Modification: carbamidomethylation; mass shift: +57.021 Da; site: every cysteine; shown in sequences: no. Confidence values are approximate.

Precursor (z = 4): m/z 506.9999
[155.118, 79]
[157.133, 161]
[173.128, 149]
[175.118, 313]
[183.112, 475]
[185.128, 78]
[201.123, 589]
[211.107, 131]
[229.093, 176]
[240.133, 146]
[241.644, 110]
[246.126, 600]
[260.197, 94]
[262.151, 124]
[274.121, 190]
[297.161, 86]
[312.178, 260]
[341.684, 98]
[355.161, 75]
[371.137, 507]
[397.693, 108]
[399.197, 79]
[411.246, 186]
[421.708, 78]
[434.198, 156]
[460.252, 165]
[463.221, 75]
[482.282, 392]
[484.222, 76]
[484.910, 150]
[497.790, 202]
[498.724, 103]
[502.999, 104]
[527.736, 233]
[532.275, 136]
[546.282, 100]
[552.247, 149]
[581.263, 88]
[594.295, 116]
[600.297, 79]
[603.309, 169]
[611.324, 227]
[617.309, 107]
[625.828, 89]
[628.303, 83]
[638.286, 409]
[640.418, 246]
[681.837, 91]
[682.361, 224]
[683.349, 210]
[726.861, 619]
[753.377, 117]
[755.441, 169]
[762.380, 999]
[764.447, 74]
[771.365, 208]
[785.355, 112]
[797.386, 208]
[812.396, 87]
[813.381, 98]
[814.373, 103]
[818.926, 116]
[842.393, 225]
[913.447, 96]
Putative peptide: EVCLASDRPTVDAEAVHR
Confidence: confident, 99%
Other possibilities: nothing close
Formula: C83H137N27O30S
Matched intensity: 57%
Cleavages seen: 12 of 17
Neutral mass: 2023.970 Da
Ions assigned:
mz,ion
762.380,y14++
726.861,y13++
246.126,int. CL-CO
201.123,a2
371.137,b3-H2O
482.282,y4
175.118,y1
312.178,y2
611.324,y5
682.361,y6
683.349,y12++
797.386,y7
274.121,int. CL
411.246,y3
157.133,int. LA-CO
484.910,y13+++
211.107,b2-H2O
753.377,y14-H2O++
818.926,y15++
594.295,y5-NH3
241.644,y4++
546.282,y15+++
341.684,y6++
625.828,y11++
297.161,y5-H2O++
399.197,y7++
185.128,int. LA
484.222,b4-H2O

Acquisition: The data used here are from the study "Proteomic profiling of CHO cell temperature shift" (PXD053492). Material from Cricetulus griseus was analysed. Conditions of this sample: strain: CHO-K1 (monoclonal antibody producing); material: cells; medium: SFM-II; treatment: 37 °C (no shift). The digest was prepared with trypsin. MS/MS on Orbitrap Eclipse, fragmentation by HCD.